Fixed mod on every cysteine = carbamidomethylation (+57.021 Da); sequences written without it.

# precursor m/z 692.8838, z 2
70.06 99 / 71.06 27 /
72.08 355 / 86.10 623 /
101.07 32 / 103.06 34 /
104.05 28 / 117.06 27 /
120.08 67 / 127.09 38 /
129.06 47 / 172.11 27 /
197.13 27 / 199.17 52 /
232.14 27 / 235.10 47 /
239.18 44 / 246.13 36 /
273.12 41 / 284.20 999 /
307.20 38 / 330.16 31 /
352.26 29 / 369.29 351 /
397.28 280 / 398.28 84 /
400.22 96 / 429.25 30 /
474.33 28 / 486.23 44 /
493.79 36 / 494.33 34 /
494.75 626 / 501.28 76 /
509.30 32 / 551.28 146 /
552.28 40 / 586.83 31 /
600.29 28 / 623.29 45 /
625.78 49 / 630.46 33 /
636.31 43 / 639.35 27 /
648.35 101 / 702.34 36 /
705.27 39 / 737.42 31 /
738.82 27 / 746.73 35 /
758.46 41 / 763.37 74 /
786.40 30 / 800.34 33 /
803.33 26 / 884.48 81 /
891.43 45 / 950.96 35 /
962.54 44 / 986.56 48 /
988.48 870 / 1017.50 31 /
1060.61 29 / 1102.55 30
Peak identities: {"232.14": "y2", "400.22": "y4", "501.28": "y5", "648.35": "y6", "763.37": "y7", "891.43": "y8", "988.48": "y9", "494.75": "y9(2+)", "551.28": "y10(2+)", "284.20": "b3", "397.28": "b4", "494.33": "b5", "737.42": "b7", "884.48": "b8", "486.23": "y9-NH3(2+)", "369.29": "a4", "70.06": "Imm-P", "86.10": "Imm-L/I", "101.07": "Imm-Q", "120.08": "Imm-F"}
Shortlist:
#1 LGLLPQDFTPAGR	99%
PTMs: none
Error: +1.4 ppm
Matched intensity: 71%
Species: Haloferax mediterranei
Stretches of unproven order: L1-L3, P10-A11, G12-R13

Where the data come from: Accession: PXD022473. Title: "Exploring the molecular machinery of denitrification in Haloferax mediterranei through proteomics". Derived from Haloferax mediterranei ATCC 33500. Sample details: strain: R-4 (ATCC 33500); material: membrane fraction (detergent micelles); genotype: wild type; treatment: anaerobic with 50 mM nitrate (denitrifying); time: 6 days anaerobic incubation; medium: 20% salt water with 0.5% yeast extract; extract: Triton X-100 solubilised membrane proteins; method: reversed-phase peptide LC, positive ESI QTOF, Auto MS/MS. The proteins underwent trypsin digestion. Ion dissociation was performed by CID.